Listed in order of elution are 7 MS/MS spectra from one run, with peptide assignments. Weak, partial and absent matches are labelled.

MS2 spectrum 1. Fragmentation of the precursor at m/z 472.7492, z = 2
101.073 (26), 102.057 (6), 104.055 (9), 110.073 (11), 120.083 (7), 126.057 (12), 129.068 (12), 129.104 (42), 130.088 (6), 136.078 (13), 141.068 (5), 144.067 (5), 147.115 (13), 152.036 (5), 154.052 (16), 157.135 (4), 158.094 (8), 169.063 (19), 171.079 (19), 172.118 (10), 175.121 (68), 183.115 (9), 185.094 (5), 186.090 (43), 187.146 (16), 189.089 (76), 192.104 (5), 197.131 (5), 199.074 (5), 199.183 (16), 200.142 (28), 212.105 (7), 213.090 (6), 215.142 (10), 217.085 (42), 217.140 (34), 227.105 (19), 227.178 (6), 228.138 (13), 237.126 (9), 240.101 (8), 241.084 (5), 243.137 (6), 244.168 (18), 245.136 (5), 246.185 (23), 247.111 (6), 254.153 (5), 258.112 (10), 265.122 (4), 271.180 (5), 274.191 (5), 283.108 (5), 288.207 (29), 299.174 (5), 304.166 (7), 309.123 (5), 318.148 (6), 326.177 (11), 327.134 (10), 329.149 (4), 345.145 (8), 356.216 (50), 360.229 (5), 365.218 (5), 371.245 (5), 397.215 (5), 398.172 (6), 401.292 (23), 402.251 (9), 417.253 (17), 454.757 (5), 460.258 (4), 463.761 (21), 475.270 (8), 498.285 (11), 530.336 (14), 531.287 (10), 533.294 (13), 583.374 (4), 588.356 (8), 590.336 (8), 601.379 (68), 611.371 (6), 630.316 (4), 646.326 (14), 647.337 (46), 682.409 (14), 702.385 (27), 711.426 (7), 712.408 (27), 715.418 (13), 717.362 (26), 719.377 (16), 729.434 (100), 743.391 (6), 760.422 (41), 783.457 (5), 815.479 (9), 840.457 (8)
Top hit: QVADNIER
Probability correct: 0.80
Marked peaks:
ion	m/z
a1	101.073
immonium E	102.057
y1-NH3	158.094
y1	175.121
a2	200.142
b2	228.138
a3	271.180
b3	299.174
y2	304.166
y3	417.253
y5	646.326
y6	717.362

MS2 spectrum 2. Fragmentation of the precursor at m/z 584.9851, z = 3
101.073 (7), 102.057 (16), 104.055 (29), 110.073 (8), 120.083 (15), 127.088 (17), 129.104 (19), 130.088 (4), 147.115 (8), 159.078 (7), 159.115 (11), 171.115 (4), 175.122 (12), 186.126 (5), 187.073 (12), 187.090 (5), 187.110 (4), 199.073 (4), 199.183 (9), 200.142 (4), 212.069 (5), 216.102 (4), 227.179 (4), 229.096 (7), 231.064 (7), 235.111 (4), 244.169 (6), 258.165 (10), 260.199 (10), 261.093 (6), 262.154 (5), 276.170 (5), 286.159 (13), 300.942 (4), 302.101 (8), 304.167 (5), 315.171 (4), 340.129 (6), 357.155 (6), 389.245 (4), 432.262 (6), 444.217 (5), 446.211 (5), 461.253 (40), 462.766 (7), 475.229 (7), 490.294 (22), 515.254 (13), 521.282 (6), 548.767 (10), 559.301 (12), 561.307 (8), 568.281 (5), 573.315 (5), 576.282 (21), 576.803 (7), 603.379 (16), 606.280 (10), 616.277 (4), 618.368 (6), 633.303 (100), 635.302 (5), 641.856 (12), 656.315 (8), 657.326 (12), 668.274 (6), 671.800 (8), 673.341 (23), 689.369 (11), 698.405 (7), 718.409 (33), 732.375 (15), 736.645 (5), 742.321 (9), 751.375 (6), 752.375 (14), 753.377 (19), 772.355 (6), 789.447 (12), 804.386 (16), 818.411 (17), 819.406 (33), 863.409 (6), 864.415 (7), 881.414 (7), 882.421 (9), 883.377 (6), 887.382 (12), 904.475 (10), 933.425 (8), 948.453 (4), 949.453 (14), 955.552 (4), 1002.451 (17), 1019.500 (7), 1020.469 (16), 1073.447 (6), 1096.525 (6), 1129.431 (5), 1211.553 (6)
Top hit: NNQILQATNHATLTGR as its M+1 isotope
Probability correct: 0.80
Marked peaks:
ion	m/z
immonium Q	101.073
immonium H	110.073
y1	175.122
b2-NH3	212.069
b2	229.096
b3-NH3	340.129
b3	357.155
y10 2+	521.282
y11-NH3 2+	576.803
y6	618.368
y12 2+	641.856
y13 2+	698.405

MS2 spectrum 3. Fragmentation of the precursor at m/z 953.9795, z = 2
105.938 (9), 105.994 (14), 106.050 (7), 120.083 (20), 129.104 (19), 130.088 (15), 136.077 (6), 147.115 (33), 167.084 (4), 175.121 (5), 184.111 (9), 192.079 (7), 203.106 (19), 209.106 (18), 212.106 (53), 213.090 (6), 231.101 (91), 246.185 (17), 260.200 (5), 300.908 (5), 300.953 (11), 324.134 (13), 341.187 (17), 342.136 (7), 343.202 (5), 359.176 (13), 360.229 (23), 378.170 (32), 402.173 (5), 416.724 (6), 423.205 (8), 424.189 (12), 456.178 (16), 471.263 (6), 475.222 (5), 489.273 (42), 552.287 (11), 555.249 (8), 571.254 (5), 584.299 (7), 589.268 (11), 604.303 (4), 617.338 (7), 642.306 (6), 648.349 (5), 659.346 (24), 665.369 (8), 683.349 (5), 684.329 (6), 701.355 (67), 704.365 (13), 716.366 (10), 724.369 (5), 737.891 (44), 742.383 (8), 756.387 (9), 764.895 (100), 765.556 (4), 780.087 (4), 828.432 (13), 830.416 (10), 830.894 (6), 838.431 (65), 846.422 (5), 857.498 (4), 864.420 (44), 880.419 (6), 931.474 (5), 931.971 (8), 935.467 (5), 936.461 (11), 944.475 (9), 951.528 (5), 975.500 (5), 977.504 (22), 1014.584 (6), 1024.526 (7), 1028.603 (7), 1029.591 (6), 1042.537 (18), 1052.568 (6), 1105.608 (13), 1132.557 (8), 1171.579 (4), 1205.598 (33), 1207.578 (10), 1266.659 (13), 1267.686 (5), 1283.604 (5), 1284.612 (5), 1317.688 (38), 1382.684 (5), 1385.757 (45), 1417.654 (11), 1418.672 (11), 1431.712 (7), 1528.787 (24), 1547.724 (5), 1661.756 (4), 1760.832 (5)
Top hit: TEFPNPDKIYPDENVK as its M+1 isotope
Probability correct: 0.99
Marked peaks:
ion	m/z
immonium F	120.083
y1-H2O	129.104
y1-NH3	130.088
immonium Y	136.077
y1	147.115
internal-PN-CO	184.111
a2	203.106
internal-PN	212.106
b2-H2O	213.090
b2	231.101
y2	246.185
internal-PDK	341.187
internal-PDE	342.136
y3-NH3	343.202
internal-FPN	359.176
y3	360.229
b3	378.170
internal-PNPD	424.189
internal-PDEN	456.178
y4-H2O	471.263
b4	475.222
y4	489.273
internal-PNPDK	552.287
internal-PDENV	555.249
b5-H2O	571.254
b5	589.268
y5	604.303
internal-PDKIY	617.338
y11 2+	659.346
internal-PNPDKI	665.369
y6-H2O	683.349
y6-NH3	684.329
y6	701.355
y12 2+	716.366
y13-NH3 2+	756.387
y13 2+	764.895
b14 2+	830.894
y14 2+	838.431
y7	864.420
b15 2+	880.419
precursor-H2O 2+	944.475
y8	977.504
b9-H2O	1024.526
b9	1042.537
y9	1105.608
b10	1205.598
y11	1317.688
y12	1431.712
y13	1528.787

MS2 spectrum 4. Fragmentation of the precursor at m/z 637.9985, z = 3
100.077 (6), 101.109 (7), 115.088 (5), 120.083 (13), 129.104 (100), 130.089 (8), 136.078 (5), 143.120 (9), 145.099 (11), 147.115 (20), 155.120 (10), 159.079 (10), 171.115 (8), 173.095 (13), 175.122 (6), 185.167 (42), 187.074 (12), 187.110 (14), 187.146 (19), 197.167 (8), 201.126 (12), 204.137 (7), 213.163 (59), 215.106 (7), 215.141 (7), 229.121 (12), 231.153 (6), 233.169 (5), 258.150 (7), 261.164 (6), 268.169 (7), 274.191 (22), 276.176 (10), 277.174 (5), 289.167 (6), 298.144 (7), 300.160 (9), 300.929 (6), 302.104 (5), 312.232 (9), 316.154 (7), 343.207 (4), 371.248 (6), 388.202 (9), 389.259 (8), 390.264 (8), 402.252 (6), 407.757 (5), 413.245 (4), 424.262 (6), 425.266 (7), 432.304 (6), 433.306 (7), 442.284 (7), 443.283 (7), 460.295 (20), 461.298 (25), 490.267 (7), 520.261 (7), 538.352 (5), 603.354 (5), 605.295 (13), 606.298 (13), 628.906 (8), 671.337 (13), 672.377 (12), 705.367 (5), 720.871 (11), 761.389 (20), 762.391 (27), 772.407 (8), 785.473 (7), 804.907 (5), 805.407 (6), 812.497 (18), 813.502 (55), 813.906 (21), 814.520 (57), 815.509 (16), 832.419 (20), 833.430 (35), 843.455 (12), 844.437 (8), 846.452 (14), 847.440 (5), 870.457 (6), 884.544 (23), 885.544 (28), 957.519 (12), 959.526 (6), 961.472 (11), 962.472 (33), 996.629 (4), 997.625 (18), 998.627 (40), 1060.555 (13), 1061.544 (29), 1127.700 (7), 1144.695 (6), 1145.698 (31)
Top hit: ATIGEVGNAEHSLINW(ox)GK
Probability correct: 0.40
Marked peaks:
ion	m/z
immonium K	101.109
y1-H2O	129.104
y1-NH3	130.089
a2	145.099
y1	147.115
b2	173.095
y2-NH3	187.110
y2	204.137
b3-H2O	268.169
b4	343.207
y3-H2O	388.202
y4	520.261
y12 2+	671.337
y13 2+	720.871
y15-H2O 2+	804.907
y15-NH3 2+	805.407
y15 2+	813.906
y16 2+	870.457

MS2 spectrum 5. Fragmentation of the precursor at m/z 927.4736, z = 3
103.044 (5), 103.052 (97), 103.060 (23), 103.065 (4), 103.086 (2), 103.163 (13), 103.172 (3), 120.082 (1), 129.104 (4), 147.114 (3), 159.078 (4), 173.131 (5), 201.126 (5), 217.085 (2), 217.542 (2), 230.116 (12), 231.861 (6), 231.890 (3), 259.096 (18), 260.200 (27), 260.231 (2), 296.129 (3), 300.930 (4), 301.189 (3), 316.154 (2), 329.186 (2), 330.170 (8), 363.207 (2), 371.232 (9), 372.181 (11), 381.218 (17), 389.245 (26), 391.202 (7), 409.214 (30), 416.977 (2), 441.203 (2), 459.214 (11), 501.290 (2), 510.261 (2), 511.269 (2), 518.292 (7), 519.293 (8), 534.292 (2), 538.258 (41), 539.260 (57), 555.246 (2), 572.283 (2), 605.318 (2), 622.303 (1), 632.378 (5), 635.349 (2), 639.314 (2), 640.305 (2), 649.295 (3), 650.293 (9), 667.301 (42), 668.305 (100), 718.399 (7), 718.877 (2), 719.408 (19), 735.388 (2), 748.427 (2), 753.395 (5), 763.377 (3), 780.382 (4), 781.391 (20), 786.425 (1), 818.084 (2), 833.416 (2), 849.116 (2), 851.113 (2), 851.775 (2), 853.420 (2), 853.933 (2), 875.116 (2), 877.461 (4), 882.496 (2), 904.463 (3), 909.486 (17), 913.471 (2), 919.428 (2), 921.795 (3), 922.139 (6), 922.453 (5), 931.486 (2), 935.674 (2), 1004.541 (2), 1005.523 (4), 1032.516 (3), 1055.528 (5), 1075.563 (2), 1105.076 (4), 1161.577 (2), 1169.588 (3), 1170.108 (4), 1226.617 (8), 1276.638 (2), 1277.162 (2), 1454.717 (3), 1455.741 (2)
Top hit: TGAVNEVTFRPGDKFEQADITTRPM
Probability correct: 0.90
Marked peaks:
ion	m/z
immonium F	120.082
b2	159.078
b3	230.116
a4	301.189
b4	329.186
b6-NH3	555.246
y10-H2O 2+	572.283
y5	605.318
y6	718.399
y12 2+	718.877
y7	833.416
y15 2+	853.420
y8	904.463
precursor-NH3 3+	921.795
y16-H2O 2+	922.453
y16 2+	931.486
y9	1032.516
y18 2+	1055.528
b10	1075.563
y19 2+	1105.076
y10	1161.577
y20 2+	1169.588
y21 2+	1226.617
b14-NH3	1455.741

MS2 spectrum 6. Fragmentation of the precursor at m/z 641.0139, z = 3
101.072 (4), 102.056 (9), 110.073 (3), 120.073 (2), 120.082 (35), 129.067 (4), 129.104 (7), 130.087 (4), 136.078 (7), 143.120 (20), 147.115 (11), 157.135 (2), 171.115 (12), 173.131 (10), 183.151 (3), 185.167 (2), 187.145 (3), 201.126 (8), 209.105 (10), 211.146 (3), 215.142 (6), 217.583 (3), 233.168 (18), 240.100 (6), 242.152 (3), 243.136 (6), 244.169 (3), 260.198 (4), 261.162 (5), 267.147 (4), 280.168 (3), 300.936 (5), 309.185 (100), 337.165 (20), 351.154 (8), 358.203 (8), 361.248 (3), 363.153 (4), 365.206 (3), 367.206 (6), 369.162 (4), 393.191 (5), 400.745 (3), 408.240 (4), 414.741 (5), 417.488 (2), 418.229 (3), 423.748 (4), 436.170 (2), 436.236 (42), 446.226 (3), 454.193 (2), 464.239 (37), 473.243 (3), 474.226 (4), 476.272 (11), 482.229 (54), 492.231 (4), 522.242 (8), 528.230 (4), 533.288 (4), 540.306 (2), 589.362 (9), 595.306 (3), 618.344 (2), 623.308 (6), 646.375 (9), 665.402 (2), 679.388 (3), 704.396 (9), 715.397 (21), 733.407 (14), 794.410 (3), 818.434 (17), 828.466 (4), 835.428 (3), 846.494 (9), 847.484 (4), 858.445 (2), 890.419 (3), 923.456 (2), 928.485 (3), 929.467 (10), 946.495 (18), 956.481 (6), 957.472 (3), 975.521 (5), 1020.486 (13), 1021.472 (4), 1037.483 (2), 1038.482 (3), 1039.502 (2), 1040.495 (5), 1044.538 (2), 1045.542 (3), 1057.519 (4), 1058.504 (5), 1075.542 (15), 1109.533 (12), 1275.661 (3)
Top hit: AHQVPLSLEQNDLS(fo)TLK
Probability correct: 0.85
Marked peaks:
ion	m/z
immonium Q	101.072
immonium E	102.056
immonium H	110.073
y1-H2O	129.104
y1-NH3	130.087
y1	147.115
b2	209.105
y2	260.198
b5 2+	267.147
b3	337.165
b7-H2O 2+	358.203
y3	361.248
b7 2+	367.206
a4	408.240
b8-H2O 2+	414.741
b4-H2O	418.229
b8 2+	423.748
b4	436.236
y4	476.272
b5	533.288
internal-PLSLE	540.306
y5	589.362
b6	646.375
y6	704.396
b7-H2O	715.397
b7	733.407
y7	818.434
b8	846.494
y8-H2O	928.485
y8-NH3	929.467
y8	946.495
y9-H2O	1057.519
y9-NH3	1058.504
y9	1075.542
y11	1275.661

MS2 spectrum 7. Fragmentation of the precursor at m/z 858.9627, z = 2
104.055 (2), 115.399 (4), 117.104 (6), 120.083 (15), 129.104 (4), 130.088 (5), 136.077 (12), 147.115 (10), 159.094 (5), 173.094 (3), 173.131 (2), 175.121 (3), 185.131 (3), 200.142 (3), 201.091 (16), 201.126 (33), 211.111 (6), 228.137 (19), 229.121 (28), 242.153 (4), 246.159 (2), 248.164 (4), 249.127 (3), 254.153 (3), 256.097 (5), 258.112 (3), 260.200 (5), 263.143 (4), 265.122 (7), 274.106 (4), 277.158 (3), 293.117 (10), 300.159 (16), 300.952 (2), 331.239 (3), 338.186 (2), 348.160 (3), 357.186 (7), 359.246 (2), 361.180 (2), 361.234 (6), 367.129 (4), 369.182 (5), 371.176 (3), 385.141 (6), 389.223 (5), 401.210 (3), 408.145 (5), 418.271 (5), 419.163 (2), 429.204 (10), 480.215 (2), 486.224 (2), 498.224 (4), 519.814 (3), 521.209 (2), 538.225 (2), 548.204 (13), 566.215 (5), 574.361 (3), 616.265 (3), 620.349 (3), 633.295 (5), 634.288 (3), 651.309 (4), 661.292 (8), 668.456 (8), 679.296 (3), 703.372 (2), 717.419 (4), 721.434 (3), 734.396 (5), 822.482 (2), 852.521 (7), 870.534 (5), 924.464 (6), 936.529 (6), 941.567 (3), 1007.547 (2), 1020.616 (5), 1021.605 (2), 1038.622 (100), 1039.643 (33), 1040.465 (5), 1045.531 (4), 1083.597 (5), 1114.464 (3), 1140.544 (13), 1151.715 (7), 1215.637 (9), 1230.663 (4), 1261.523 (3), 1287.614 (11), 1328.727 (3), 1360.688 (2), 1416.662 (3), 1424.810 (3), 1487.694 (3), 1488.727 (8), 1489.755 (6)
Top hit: YEDGTIPAW(ox)PVIIAR
Probability correct: 0.75
Marked peaks:
ion	m/z
immonium Y	136.077
immonium W	159.094
y1	175.121
y2	246.159
internal-DGT-H2O	256.097
a2	265.122
internal-DGT	274.106
b2	293.117
y3	359.246
internal-PAW(ox)	371.176
b3	408.145
y9 2+	519.814
a5	538.225
b5-H2O	548.204
b5	566.215
a6	651.309
b6-H2O	661.292
y6	668.456
b6	679.296
y7	870.534
y8	941.567
y9	1038.622
y10	1151.715
y13	1424.810

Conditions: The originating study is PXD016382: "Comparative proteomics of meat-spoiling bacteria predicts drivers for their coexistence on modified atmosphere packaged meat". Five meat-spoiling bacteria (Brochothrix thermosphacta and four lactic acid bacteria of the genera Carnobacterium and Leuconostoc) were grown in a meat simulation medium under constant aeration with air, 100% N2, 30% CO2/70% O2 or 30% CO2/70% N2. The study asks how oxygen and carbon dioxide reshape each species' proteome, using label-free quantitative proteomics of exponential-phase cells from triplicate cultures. Sample conditions: material: bacterial cells; medium: meat simulation medium; time: exponential growth phase. Peptides were produced with trypsin as the protease. The peptide ions were fragmented by HCD; the mass spectrometer was Q Exactive HF-X.